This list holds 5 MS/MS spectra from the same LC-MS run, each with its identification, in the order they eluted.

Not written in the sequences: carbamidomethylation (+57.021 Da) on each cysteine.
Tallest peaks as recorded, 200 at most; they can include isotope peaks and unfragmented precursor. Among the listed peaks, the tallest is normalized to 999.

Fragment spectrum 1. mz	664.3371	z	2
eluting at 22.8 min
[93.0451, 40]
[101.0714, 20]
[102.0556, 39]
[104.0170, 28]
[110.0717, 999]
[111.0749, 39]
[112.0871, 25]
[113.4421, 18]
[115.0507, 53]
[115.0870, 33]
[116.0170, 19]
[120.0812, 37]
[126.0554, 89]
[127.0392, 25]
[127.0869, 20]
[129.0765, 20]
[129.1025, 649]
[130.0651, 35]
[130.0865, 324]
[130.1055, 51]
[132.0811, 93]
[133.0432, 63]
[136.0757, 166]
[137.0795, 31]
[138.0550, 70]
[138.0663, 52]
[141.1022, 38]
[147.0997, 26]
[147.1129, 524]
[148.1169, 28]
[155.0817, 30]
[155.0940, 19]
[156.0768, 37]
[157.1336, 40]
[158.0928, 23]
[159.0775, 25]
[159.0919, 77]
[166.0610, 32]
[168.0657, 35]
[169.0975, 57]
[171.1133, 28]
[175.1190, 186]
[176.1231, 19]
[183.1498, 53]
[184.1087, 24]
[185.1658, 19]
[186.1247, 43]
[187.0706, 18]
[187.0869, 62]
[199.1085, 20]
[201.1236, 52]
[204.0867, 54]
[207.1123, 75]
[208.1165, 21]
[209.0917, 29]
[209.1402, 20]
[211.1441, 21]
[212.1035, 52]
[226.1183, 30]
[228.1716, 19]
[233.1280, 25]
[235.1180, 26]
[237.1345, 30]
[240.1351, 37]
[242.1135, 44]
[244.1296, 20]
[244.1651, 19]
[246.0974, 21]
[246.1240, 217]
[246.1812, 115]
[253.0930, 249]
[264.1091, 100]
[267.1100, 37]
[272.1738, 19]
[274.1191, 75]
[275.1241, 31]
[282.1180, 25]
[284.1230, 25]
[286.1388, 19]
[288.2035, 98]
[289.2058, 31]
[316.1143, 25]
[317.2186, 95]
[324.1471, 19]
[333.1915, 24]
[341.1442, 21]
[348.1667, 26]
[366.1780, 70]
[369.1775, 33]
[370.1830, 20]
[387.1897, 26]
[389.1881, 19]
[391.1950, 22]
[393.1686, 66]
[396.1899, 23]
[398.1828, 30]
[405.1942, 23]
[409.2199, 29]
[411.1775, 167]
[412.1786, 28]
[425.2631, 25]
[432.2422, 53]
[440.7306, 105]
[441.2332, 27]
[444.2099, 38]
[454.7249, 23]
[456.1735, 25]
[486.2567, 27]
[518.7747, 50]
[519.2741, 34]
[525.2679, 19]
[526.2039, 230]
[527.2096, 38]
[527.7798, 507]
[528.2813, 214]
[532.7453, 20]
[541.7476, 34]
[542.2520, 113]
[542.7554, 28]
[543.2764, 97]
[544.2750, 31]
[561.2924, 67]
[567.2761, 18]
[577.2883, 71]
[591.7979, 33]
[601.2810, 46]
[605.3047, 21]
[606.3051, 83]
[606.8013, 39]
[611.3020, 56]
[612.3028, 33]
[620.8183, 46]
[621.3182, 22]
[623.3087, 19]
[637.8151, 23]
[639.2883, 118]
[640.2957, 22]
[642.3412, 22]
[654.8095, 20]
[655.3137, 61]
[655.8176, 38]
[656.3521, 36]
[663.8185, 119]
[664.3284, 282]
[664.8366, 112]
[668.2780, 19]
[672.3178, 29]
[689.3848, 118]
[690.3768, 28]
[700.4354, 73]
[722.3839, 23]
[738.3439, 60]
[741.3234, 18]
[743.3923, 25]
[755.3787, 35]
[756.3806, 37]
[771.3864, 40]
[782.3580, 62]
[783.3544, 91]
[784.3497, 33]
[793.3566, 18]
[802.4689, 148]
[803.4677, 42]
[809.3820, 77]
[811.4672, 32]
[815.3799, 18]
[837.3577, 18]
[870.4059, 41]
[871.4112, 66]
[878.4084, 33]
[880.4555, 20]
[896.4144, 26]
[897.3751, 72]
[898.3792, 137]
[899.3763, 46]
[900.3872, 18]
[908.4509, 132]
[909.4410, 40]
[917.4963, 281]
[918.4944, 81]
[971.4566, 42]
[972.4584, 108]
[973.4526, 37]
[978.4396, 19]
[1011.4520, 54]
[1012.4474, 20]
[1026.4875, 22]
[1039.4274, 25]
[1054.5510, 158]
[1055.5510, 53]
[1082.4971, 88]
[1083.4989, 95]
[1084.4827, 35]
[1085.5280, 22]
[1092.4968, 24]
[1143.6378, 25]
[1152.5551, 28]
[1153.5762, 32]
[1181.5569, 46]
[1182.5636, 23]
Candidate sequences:
#1 SWHDIKEDAVK (prob. 0.99)
Mods: none
Fragment annotation:
imm(E): 102.0556
imm(H): 110.0717
imm(H) 13C: 111.0749
y1-H2O: 129.1025
y1-NH3: 130.0865
y1-H2O 13C: 130.1055
y1: 147.1129
y1 13C: 148.1169
int. DA-CO: 159.0775
imm(W): 159.0919
int. AV: 171.1133
int. DA: 187.0706
y2-H2O: 228.1716
a2: 246.1240
y2: 246.1812
int. HD: 253.0930
b2: 274.1191
b2 13C: 275.1241
int. DAV: 286.1388
int. EDA: 316.1143
y3: 317.2186
int. WH: 324.1471
int. HDI: 366.1780
b3-H2O: 393.1686
b3: 411.1775
b3 13C: 412.1786
y4: 432.2422
int. KEDA: 444.2099
int. DIKE: 486.2567
y9-H2O++: 518.7747
y9-H2O++ 13C: 519.2741
b4: 526.2039
b4 13C: 527.2096
y9++: 527.7798
y9++ 13C: 528.2813
b9-H2O++: 532.7453
b9++: 541.7476
y5-H2O: 543.2764
y5-H2O 13C: 544.2750
y5: 561.2924
y10++: 620.8183
y10++ 13C: 621.3182
b5: 639.2883
b5 13C: 640.2957
y6: 689.3848
y7: 802.4689
y7 13C: 803.4677
b7-H2O: 878.4084
y8: 917.4963
y8 13C: 918.4944
b8: 1011.4520
b8 13C: 1012.4474
y9: 1054.5510
y9 13C: 1055.5510
b9: 1082.4971
b9 13C: 1083.4989
b10: 1181.5569
b10 13C: 1182.5636

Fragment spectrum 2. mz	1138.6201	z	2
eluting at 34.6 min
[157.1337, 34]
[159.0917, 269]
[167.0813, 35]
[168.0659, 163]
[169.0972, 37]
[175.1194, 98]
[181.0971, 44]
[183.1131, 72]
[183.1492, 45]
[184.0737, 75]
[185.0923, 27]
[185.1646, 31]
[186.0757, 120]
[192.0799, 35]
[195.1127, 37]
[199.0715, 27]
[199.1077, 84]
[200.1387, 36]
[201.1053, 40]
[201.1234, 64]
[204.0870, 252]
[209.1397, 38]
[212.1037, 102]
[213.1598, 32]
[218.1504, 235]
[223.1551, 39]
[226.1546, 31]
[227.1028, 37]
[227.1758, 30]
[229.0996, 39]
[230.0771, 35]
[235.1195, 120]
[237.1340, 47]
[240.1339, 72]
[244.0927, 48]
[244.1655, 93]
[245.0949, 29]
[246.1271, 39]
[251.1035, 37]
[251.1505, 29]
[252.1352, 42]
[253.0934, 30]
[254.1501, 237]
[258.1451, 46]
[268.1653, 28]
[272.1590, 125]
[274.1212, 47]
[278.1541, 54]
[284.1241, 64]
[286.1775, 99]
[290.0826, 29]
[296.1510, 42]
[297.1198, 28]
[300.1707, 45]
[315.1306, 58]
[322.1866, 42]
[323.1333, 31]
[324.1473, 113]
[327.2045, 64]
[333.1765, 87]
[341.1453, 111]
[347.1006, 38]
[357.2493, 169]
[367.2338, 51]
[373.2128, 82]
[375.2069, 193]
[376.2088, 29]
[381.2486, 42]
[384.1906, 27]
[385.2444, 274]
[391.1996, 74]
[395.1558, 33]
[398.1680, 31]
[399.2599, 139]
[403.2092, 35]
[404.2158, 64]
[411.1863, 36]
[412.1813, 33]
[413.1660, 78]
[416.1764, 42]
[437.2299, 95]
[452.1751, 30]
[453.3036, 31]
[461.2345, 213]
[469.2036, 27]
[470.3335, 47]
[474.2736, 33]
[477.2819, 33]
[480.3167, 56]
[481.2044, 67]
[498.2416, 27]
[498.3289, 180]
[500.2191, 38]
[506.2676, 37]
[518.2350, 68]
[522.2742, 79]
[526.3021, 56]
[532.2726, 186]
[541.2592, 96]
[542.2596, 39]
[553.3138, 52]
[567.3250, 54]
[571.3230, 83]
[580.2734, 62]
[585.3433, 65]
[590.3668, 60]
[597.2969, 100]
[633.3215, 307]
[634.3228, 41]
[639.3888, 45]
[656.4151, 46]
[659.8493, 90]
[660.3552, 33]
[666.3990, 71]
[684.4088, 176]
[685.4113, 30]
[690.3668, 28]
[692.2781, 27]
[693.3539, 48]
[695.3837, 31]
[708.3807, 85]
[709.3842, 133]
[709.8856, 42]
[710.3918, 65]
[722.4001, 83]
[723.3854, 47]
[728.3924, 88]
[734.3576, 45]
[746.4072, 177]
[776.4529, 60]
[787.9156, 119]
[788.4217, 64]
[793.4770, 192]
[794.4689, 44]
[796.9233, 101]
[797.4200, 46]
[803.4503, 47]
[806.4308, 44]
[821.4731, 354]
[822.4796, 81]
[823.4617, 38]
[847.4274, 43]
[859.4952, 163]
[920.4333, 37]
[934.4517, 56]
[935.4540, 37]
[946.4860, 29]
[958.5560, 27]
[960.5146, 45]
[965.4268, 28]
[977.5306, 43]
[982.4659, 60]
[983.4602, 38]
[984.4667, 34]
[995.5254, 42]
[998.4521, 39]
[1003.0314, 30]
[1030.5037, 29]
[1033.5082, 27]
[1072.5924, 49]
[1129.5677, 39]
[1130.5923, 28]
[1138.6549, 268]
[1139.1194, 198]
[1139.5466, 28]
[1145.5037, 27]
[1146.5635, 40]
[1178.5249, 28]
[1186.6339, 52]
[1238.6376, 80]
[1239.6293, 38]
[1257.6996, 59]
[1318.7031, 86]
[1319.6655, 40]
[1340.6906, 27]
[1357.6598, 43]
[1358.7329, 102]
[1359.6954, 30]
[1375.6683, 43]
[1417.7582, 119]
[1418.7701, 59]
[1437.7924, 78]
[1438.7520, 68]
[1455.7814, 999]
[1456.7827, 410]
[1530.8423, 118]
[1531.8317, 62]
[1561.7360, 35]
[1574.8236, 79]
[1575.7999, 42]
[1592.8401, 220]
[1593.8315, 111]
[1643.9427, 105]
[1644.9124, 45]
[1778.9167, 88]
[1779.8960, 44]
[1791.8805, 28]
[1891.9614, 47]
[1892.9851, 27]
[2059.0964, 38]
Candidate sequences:
#1 VTAILWHPTANNVLLTAGADAK (prob. 0.99)
Mods: none
Fragment annotation:
imm(W): 159.0917
int. PT-H2O: 181.0971
b2-H2O: 183.1131
int. VL-CO: 185.1646
int. PT: 199.1077
y2-H2O: 200.1387
b2: 201.1234
int. VL: 213.1598
y2: 218.1504
int. IL: 227.1758
int. HP: 235.1195
int. GAD: 244.0927
a3: 244.1655
b3-H2O: 254.1501
int. TAI-H2O: 268.1653
b3: 272.1590
int. TAI: 286.1775
int. WH-CO: 296.1510
int. LW: 300.1707
int. AGAD: 315.1306
int. WH: 324.1473
int. NVL: 327.2045
y3: 333.1765
a4: 357.2493
b4-H2O: 367.2338
int. PTAN: 384.1906
b4: 385.2444
int. TAIL: 399.2599
y4: 404.2158
int. LWH: 437.2299
y5: 461.2345
a5: 470.3335
b5-H2O: 480.3167
b5: 498.3289
y6: 532.2726
int. PTANNV: 597.2969
y7: 633.3215
y7 13C: 634.3228
a6: 656.4151
b12++: 659.8493
b12++ 13C: 660.3552
b6-H2O: 666.3990
b6: 684.4088
b6 13C: 685.4113
b13++: 709.3842
b13++ 13C: 709.8856
b13++ 13C2: 710.3918
y15++: 728.3924
y8: 746.4072
y16-H2O++: 787.9156
y16-H2O++ 13C: 788.4217
a7: 793.4770
y16++: 796.9233
y16++ 13C: 797.4200
b7-H2O: 803.4503
b7: 821.4731
b7 13C: 822.4796
y9: 859.4952
y10: 958.5560
y11: 1072.5924
y12: 1186.6339
b12: 1318.7031
y14: 1358.7329
b13: 1417.7582
b13 13C: 1418.7701
y15-NH3: 1438.7520
y15: 1455.7814
y15 13C: 1456.7827
b14: 1530.8423
y16-H2O: 1574.8236
y16-NH3: 1575.7999
y16: 1592.8401
y16 13C: 1593.8315
b15: 1643.9427
y17: 1778.9167
b20: 2059.0964

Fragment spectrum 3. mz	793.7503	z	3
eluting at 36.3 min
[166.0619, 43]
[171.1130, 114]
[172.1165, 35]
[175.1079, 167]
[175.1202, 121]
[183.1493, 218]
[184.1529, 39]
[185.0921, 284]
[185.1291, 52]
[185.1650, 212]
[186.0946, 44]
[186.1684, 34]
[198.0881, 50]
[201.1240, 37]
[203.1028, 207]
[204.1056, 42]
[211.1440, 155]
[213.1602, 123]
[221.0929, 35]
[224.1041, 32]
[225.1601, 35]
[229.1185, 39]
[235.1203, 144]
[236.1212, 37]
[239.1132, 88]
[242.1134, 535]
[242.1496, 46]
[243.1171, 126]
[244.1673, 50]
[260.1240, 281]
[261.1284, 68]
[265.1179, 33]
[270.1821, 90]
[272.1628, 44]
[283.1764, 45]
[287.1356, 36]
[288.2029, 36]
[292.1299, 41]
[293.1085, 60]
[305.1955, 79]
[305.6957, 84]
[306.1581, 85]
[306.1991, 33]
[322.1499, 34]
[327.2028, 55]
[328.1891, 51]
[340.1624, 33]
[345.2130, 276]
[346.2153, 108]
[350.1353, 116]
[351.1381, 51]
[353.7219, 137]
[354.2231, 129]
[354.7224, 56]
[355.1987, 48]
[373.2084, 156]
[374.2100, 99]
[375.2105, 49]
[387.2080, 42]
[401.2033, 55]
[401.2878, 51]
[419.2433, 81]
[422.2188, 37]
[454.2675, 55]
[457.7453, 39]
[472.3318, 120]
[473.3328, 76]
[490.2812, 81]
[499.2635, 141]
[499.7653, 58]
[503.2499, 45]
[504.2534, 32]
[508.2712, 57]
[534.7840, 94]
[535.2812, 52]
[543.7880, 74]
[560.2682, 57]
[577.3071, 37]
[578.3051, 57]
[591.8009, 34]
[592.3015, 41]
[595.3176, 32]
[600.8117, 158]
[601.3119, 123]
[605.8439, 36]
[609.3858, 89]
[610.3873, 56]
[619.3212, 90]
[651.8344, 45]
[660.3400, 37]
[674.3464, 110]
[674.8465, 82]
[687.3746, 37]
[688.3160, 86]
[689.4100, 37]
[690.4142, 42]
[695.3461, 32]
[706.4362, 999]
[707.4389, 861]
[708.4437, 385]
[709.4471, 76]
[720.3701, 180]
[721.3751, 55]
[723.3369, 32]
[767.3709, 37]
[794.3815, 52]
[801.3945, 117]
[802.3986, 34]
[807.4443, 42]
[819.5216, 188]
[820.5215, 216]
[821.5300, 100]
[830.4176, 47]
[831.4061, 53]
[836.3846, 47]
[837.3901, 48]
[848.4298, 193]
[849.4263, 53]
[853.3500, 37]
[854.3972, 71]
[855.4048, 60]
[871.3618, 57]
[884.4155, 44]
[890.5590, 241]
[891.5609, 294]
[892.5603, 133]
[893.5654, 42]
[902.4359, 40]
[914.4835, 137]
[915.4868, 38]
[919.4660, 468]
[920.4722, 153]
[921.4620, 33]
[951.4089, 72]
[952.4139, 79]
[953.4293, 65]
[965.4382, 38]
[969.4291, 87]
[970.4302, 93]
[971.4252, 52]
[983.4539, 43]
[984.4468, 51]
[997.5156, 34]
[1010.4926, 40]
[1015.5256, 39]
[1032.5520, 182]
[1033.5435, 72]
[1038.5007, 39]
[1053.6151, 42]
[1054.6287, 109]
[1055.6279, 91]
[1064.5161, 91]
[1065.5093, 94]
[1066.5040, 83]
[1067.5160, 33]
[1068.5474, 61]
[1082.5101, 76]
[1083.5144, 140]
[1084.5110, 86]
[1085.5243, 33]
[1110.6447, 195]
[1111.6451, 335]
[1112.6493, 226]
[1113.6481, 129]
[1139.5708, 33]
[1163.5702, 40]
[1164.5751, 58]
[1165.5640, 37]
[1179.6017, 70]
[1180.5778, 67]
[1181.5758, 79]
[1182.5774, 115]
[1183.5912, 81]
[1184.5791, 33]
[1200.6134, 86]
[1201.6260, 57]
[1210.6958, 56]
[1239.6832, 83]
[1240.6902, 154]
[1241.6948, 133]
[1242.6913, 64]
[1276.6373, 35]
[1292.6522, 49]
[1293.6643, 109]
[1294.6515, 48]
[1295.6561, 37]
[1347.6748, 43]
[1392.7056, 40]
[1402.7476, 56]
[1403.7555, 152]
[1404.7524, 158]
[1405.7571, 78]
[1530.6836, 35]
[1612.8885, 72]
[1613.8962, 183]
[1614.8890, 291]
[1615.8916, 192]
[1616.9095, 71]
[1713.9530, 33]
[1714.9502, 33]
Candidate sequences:
#1 NGLHHEILTANFLAQTEALMR (prob. 0.99)
Mods: none
Protein's organism: Trichuris suis
Fragment annotation:
y1: 175.1202
int. TAN: 287.1356
y2: 306.1581
b7++: 401.2033
y3: 419.2433
b4: 422.2188
b8++: 457.7453
y4: 490.2812
b9-H2O++: 499.2635
b9-H2O++ 13C: 499.7653
b9++: 508.2712
b10-H2O++: 534.7840
b10-H2O++ 13C: 535.2812
b10++: 543.7880
b11-H2O++: 591.8009
b11-NH3++: 592.3015
b11++: 600.8117
b11++ 13C: 601.3119
y5: 619.3212
b12++: 674.3464
b12++ 13C: 674.8465
b6: 688.3160
y6: 720.3701
y6 13C: 721.3751
b7: 801.3945
b7 13C: 802.3986
y7-NH3: 831.4061
y7: 848.4298
y7 13C: 849.4263
y8-NH3: 902.4359
b8: 914.4835
b8 13C: 915.4868
y8: 919.4660
y8 13C: 920.4722
b9-H2O: 997.5156
b9: 1015.5256
y9: 1032.5520
b10-H2O: 1068.5474
b11: 1200.6134
b11 13C: 1201.6260
y11-NH3: 1276.6373
y11: 1293.6643
b12: 1347.6748
Looks chimeric with: TTGIVLDSGDGVTHTVPIYEGYALPHAILR [z=4] - b2 203.1028, b3 260.1240, y2 288.2029, b4 373.2084, y3 401.2878, y5 609.3858, y6 706.4362, y7 819.5216, y8 890.5590, y9 1053.6151, y10 1110.6447, y11 1239.6832, y12 1402.7476, y14 1612.8885

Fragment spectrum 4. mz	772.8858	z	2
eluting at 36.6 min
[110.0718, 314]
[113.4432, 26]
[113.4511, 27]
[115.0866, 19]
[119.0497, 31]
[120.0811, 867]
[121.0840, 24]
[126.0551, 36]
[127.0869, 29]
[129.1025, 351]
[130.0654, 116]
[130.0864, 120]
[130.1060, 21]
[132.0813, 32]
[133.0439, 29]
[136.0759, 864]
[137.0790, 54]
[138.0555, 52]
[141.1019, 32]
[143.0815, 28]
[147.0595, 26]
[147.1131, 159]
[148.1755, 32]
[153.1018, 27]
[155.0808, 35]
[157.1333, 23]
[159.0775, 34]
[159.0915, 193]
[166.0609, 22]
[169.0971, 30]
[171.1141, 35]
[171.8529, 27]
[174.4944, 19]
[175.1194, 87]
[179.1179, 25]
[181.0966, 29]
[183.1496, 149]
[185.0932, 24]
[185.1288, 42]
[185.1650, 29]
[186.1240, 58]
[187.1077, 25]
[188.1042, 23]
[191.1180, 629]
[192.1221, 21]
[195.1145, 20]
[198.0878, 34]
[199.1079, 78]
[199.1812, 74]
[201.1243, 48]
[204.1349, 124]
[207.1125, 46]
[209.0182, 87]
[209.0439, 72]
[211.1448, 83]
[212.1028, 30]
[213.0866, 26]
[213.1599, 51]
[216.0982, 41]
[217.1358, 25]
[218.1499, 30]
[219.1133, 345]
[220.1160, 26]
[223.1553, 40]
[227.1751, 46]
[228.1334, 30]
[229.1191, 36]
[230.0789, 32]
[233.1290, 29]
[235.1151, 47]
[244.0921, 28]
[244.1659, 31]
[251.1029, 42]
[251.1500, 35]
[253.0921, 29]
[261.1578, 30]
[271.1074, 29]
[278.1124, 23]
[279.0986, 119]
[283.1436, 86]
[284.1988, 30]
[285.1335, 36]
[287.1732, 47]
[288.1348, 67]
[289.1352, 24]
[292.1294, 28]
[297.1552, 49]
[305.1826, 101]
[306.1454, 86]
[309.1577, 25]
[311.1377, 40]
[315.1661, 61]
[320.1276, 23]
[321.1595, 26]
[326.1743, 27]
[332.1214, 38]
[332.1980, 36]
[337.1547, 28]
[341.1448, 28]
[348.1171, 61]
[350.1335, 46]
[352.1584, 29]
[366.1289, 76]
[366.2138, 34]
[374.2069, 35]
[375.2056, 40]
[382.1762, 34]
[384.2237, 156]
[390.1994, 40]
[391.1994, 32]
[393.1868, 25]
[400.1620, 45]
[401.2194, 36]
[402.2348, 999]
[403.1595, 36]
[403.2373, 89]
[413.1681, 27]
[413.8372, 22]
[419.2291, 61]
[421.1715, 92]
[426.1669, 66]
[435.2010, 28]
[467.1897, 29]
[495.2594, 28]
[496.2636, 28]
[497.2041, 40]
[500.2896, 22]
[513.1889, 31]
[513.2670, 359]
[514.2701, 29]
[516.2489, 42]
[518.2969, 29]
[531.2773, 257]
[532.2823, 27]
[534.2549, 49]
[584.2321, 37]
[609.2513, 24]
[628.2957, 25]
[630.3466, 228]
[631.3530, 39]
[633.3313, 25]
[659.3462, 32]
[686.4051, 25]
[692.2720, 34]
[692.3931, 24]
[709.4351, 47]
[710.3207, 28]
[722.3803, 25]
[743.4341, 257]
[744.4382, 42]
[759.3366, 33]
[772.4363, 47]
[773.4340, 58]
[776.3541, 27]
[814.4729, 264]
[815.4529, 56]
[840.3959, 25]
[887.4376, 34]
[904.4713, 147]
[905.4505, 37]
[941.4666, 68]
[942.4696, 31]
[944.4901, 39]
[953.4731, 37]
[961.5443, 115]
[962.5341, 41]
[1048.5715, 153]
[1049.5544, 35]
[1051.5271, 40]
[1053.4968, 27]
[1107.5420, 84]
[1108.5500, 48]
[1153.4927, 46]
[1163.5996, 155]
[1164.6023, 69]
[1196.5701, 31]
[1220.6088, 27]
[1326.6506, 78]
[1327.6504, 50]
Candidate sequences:
#1 AFYDSFALVEPTGK (prob. 0.99)
Mods: none
Protein's organism: Trichuris suis
Fragment annotation:
imm(F): 120.0811
imm(F) 13C: 121.0840
y1-H2O: 129.1025
y1-NH3: 130.0864
y1-H2O 13C: 130.1060
imm(Y): 136.0759
imm(Y) 13C: 137.0790
y1: 147.1131
int. AL-CO: 157.1333
int. TG: 159.0775
int. PT-CO: 171.1141
int. PT-H2O: 181.0966
int. AL: 185.1288
int. LV-CO: 185.1650
y2-H2O: 186.1240
y2-NH3: 187.1077
a2: 191.1180
a2 13C: 192.1221
int. PT: 199.1079
int. VE-CO: 201.1243
y2: 204.1349
int. LV: 213.1599
b2: 219.1133
b2 13C: 220.1160
int. VE: 229.1191
int. YD-CO: 251.1029
int. YD: 279.0986
int. FY-CO: 283.1436
int. ALV: 284.1988
y3-H2O: 287.1732
int. SFA-H2O: 288.1348
int. SFA-H2O 13C: 289.1352
y3: 305.1826
int. SFA: 306.1454
int. FY: 311.1377
int. VEP: 326.1743
int. FAL: 332.1980
int. YDS-H2O: 348.1171
int. DSF: 350.1335
int. YDS: 366.1289
b3: 382.1762
y4-H2O: 384.2237
y4: 402.2348
y4 13C: 403.2373
int. SFAL: 419.2291
int. DSFA: 421.1715
int. FYD: 426.1669
b4: 497.2041
y5-H2O: 513.2670
y5-H2O 13C: 514.2701
y5: 531.2773
y5 13C: 532.2823
b5: 584.2321
y6: 630.3466
y6 13C: 631.3530
y7: 743.4341
y7 13C: 744.4382
y8: 814.4729
y9: 961.5443
y10: 1048.5715
y11: 1163.5996
y11 13C: 1164.6023
y12: 1326.6506
y12 13C: 1327.6504

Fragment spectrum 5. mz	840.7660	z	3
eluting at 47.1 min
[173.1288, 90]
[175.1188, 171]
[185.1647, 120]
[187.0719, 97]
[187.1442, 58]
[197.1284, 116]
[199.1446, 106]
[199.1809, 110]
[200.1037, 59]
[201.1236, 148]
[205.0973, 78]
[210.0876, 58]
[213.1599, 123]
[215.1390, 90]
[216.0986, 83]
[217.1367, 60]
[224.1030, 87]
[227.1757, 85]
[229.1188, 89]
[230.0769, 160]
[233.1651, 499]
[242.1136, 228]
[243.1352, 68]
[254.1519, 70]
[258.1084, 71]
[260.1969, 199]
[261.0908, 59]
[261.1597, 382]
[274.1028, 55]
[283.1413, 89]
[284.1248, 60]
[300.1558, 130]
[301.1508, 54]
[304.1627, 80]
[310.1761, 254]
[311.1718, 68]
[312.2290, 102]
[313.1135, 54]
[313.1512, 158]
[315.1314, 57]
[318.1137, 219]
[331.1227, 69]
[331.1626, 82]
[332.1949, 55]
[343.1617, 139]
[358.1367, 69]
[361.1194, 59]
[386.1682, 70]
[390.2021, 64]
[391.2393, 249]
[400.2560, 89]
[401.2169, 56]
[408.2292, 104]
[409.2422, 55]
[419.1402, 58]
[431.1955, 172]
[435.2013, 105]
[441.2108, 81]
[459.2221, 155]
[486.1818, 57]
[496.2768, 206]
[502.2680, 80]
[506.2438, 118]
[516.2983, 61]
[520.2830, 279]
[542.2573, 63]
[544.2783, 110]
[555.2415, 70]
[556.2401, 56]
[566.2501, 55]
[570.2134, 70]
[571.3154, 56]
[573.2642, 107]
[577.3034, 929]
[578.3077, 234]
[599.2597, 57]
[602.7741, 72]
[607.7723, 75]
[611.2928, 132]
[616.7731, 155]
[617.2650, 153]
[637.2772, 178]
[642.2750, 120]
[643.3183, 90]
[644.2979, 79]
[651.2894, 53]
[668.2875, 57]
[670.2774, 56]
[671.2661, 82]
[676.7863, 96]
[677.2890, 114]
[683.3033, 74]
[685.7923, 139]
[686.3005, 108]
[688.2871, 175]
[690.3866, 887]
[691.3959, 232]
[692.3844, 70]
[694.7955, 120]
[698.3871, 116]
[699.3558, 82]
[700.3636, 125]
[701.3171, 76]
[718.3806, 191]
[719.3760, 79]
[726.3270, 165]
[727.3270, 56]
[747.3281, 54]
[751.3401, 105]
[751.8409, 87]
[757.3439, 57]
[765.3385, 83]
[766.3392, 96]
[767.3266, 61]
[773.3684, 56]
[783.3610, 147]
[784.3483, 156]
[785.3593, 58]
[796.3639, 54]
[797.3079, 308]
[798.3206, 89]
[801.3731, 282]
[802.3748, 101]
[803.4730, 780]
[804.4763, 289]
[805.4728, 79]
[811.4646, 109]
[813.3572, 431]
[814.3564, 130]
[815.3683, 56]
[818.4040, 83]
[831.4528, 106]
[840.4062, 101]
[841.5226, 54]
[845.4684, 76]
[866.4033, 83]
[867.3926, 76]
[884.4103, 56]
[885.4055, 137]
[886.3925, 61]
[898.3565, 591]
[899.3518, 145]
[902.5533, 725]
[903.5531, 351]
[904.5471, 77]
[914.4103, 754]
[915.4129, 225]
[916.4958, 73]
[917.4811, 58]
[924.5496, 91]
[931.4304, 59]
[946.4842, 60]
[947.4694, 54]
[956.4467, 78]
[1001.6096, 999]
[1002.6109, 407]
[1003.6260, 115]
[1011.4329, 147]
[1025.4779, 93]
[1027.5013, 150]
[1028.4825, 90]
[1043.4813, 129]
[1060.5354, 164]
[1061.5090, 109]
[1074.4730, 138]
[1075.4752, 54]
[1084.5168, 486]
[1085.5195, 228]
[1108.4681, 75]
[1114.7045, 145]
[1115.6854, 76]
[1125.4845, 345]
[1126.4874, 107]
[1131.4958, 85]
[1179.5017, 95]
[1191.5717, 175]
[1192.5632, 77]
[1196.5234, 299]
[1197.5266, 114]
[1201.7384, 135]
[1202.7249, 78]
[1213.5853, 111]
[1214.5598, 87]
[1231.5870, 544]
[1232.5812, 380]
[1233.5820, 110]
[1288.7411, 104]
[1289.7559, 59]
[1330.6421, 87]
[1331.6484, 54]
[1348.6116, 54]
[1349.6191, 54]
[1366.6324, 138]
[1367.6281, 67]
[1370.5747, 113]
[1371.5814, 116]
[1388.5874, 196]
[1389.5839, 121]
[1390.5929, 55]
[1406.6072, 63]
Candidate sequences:
#1 ASTAQNDITGDGTSSIVVLIGEMLK (prob. 0.99)
Mods: none
Protein's organism: Trichuris suis
Fragment annotation:
int. GDG: 230.0769
b3-H2O: 242.1136
y2: 260.1969
int. TGD: 274.1028
int. TAQ-H2O: 283.1413
int. IGE: 300.1558
int. TAQ: 301.1508
int. IVV: 312.2290
b4-H2O: 313.1512
int. GEM: 318.1137
b4: 331.1626
int. NDI: 343.1617
int. QND: 358.1367
y3: 391.2393
int. IGEM: 431.1955
b5-H2O: 441.2108
b5: 459.2221
y4-H2O: 502.2680
y4: 520.2830
b6: 573.2642
y5: 577.3034
y5 13C: 578.3077
b7-H2O: 670.2774
b7-NH3: 671.2661
b7: 688.2871
y6: 690.3866
y6 13C: 691.3959
b8-H2O: 783.3610
b8-NH3: 784.3483
b8: 801.3731
b8 13C: 802.3748
y7: 803.4730
y7 13C: 804.4763
y7 13C2: 805.4728
b9-H2O: 884.4103
b9-NH3: 885.4055
y9: 1001.6096
y9 13C: 1002.6109
b11: 1074.4730
b11 13C: 1075.4752
y10: 1114.7045
b12: 1131.4958
y11: 1201.7384
b15-H2O: 1388.5874
b15-H2O 13C: 1389.5839
b15-H2O 13C2: 1390.5929
b15: 1406.6072
Looks chimeric with: FLFYGAGEASIGIANLTCMAMER [z=3] - y1 175.1188, b2 261.1597, y2 304.1627, b3 408.2292, y3 435.2013, y4 506.2438, y5 637.2772, b6 699.3558, y6 797.3079, y7 898.3565, b10 1043.4813, y9 1125.4845, y10 1196.5234, b12 1213.5853, y12 1366.6324

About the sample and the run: The biological material was derived from Trichuris suis. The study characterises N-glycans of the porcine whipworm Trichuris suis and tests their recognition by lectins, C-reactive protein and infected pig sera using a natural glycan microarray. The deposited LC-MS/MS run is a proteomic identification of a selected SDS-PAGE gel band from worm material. The proteins were cleaved with trypsin. Acquired on Q Exactive.